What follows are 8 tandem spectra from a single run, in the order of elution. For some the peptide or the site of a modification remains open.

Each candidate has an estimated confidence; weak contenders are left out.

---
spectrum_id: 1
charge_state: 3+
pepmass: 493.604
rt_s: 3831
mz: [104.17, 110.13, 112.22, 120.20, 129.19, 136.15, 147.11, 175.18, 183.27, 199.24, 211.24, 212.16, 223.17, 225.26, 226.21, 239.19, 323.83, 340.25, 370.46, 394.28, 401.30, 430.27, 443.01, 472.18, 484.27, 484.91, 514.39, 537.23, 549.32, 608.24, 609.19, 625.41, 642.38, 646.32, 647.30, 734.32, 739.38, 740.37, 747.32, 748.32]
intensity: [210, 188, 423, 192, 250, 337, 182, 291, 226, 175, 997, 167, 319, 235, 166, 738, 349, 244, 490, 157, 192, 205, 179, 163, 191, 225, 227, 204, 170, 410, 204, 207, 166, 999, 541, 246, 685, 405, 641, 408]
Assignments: 739.38 = b7, 370.46 = y6^2 or b7^2, 608.24 = b6, 740.37 = b7+i, 175.18 = y1, 514.39 = y4, 104.17 = M immonium, 625.41 = y5-17, 609.19 = b6+i, 537.23 = b5, 401.30 = y3, 110.13 = H immonium, 642.38 = y5
ID: HNGEVAMPQLLLR via the M+1 peak
Assignment confidence: almost certain, 99%
Modifications: none; Share of listed intensity explained: 30%

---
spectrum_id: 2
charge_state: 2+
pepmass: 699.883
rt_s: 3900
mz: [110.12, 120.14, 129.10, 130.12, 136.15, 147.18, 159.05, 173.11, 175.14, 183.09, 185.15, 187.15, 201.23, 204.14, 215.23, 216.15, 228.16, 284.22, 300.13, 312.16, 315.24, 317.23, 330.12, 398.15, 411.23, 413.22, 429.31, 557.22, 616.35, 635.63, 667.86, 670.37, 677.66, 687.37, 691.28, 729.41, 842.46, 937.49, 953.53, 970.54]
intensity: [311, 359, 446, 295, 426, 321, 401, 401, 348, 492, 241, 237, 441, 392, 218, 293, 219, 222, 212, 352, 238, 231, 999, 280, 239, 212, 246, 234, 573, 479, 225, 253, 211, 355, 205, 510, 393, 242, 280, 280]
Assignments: 330.12 = b3, 616.35 = y6, 729.41 = y7, 183.09 = b2-18, 129.10 = y1-18, 201.23 = b2, 173.11 = a2, 842.46 = y8, 204.14 = y2, 312.16 = b3-18, 147.18 = y1, 953.53 = y9-17, 970.54 = y9, 670.37 = b6, 429.31 = b4, 937.49 = b9-17, 411.23 = b4-18, 187.15 = y2-17, 557.22 = b5, 317.23 = y3
ID: [Acetyl]-TGEVQLLGNQIGK
Assignment confidence: more likely than not, 75%
Other contenders: none of these (less likely, 25%)

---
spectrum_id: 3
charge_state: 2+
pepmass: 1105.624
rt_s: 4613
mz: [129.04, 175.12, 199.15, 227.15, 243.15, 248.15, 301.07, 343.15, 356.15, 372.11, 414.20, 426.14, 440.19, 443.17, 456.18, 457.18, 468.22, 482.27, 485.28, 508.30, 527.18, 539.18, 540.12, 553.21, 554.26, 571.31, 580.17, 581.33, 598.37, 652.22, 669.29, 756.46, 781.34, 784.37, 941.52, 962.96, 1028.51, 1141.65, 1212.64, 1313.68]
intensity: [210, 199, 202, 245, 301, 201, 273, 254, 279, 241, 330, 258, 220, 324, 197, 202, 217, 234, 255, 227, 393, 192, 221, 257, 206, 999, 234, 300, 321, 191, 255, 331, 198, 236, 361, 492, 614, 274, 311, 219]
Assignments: 571.31 = y5, 1028.51 = y9, 527.18 = b5, 941.52 = y8, 756.46 = y6, 598.37 = b6, 1212.64 = y11, 581.33 = b6-17, 1141.65 = y10, 669.29 = b7, 343.15 = y3-18, 227.15 = b2, 784.37 = b8, 580.17 = b6-18, 1313.68 = y12, 129.04 = y1-18, 199.15 = a2, 457.18 = y4-17, 248.15 = y2, 456.18 = b4, 652.22 = b7-17
ID: LLDNAAADLTAISGQK[Carbamidomethyl]PLITK
Assignment confidence: more likely than not, 75%
Other contenders: none of these (less likely, 25%)

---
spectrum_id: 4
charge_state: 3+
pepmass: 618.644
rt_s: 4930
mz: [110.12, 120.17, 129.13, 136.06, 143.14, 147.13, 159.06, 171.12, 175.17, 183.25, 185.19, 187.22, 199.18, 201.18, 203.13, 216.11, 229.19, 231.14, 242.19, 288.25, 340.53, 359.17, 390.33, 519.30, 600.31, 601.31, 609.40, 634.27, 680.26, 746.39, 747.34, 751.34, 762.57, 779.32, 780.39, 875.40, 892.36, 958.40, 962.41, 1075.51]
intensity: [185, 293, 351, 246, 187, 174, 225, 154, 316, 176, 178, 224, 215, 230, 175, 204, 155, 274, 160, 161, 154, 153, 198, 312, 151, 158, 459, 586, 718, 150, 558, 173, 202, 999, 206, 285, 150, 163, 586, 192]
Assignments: 779.32 = b7, 680.26 = b6, 634.27 = y5, 962.41 = y8, 747.34 = y6, 609.40 = b5, 175.17 = y1, 519.30 = y4, 875.40 = y7, 780.39 = b7+i, 390.33 = b7^2, 1075.51 = y9, 110.12 = H immonium, 203.13 = y3^2, 751.34 = a7, 340.53 = b6^2, 892.36 = b8
ID: HLDQDAVLSQLN[Deamidated]NVMR
Assignment confidence: highly likely, 90%
Other contenders: HLDQDAVLSQLNN[Deamidated]VMR (less likely, 5%)
Positional isomers that this scan does not fully resolve.
Modifications: deamidation on N12; Share of listed intensity explained: 58%

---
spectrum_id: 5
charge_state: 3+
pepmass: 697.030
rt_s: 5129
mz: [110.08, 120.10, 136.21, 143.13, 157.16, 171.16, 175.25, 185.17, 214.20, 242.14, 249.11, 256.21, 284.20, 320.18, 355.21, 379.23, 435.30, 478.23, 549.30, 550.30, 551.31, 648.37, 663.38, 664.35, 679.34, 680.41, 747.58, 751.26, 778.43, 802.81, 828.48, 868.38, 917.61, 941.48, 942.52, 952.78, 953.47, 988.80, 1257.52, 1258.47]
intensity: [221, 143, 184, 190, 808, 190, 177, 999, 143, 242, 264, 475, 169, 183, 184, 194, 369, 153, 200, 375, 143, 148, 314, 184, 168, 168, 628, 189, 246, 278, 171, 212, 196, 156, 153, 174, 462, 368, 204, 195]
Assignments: 185.17 = b2, 157.16 = a2 or y1-18, 747.58 = y12^2, 256.21 = b3, 953.47 = y16^2, 550.30 = y4, 435.30 = y3, 988.80 = y17^2, 663.38 = y5, 778.43 = y6, 110.08 = H immonium, 868.38 = y14^2, 1257.52 = y10, 917.61 = y15^2, 1258.47 = y10+i, 136.21 = Y immonium, 355.21 = b4, 175.25 = y1, 941.48 = y7, 120.10 = F immonium, 551.31 = y4+i
ID: IAAVLQHVN[Deamidated]SNYDIDLFR
Assignment confidence: about even, 55%
Other contenders: IAAVLQHVNSN[Deamidated]YDIDLFR (about even, 40%)
Positional isomers that this scan does not fully resolve.

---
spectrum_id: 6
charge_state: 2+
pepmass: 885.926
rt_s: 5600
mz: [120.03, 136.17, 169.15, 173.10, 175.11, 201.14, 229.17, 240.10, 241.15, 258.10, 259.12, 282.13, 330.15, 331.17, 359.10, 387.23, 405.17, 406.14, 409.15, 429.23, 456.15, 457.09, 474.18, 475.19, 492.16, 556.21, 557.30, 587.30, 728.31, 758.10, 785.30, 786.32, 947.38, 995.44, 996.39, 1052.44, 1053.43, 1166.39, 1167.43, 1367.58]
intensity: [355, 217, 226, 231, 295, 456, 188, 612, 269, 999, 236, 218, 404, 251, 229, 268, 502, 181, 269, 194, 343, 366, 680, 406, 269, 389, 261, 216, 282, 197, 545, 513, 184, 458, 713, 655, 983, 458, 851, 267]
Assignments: 258.10 = b2, 474.18 = b4-18, 1052.44 = y10, 240.10 = b2-18, 785.30 = y7, 405.17 = b3, 995.44 = y9, 1166.39 = y11, 556.21 = y4, 120.03 = F immonium, 175.11 = y1, 728.31 = y6, 409.15 = y3, 492.16 = b4, 387.23 = b3-18, 587.30 = b5-18, 406.14 = b3+i
ID: [Acetyl]-TNFSLNGPLGGDFSFR
Assignment confidence: highly likely, 85%
Other contenders: none of these (less likely, 15%)
Modifications: acetylation on the N-terminus; Share of listed intensity explained: 48%

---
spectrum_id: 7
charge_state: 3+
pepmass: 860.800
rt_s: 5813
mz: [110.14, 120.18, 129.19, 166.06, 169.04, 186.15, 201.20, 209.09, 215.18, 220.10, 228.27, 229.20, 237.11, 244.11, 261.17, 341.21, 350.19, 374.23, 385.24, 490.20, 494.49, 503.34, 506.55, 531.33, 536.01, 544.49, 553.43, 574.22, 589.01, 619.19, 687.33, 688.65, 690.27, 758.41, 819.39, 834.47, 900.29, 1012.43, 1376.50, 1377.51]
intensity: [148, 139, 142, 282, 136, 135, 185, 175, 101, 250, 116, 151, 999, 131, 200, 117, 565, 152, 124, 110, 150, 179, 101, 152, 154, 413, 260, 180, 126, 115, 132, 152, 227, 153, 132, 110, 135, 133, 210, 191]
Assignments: 237.11 = b2, 350.19 = b3, 544.49 = b9-18^2, 553.43 = b9^2, 690.27 = b6, 261.17 = y2, 574.22 = y5, 503.34 = y4, 209.09 = a2, 758.41 = y7, 374.23 = y3, 688.65 = y12^2, 110.14 = H immonium, 120.18 = F immonium, 687.33 = y6, 819.39 = b7, 244.11 = y2-17
ID: VHIINLEK[Carbamidomethyl]TVPMFNEALAELNK
Assignment confidence: more likely than not, 70%
Other contenders: none of these (less likely, 30%)

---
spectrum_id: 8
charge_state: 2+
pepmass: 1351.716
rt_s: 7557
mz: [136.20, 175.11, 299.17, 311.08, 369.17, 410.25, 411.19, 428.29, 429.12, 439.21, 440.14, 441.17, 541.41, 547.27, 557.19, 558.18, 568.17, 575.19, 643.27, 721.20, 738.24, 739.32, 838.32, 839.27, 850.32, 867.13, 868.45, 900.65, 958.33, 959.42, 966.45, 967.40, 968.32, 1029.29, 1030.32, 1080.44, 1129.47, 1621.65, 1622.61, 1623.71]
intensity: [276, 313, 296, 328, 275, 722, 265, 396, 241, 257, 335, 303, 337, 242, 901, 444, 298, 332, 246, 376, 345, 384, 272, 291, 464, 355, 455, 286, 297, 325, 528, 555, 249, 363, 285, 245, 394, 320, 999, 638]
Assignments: 557.19 = b5-18, 410.25 = b4-18, 966.45 = b8, 850.32 = b7-17, 868.45 = y17^2, 558.18 = b5-18+i, 428.29 = b4, 721.20 = b6-17, 1029.29 = y10, 867.13 = b7, 738.24 = b6, 541.41 = y5, 575.19 = b5, 1621.65 = y16, 175.11 = y1, 958.33 = y9, 839.27 = a7, 1030.32 = y10+i, 136.20 = Y immonium, 369.17 = y3, 547.27 = a5
ID: EGLQFYEVIPVALIVAGTQMATGHR via the M+2 peak
Assignment confidence: highly likely, 85%
Other contenders: EGLQFYEVIPVALIVAGTQ[Deamidated]MATGHR via the M+1 peak (less likely, 5%)
A deamidated peptide is hard to tell from a heavier isotope of the unmodified one.
Modifications: none; Share of listed intensity explained: 55%

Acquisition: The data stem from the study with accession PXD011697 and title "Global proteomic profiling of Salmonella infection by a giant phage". This one is from Salmonella phage SPN3US. Sample conditions: material: cells; medium: M9CA medium with glucose. Digest: trypsin. The mass spectrometer used for acquisition was Orbitrap Fusion Lumos. Fragments were measured at unit resolution, so match them within 0.5 m/z.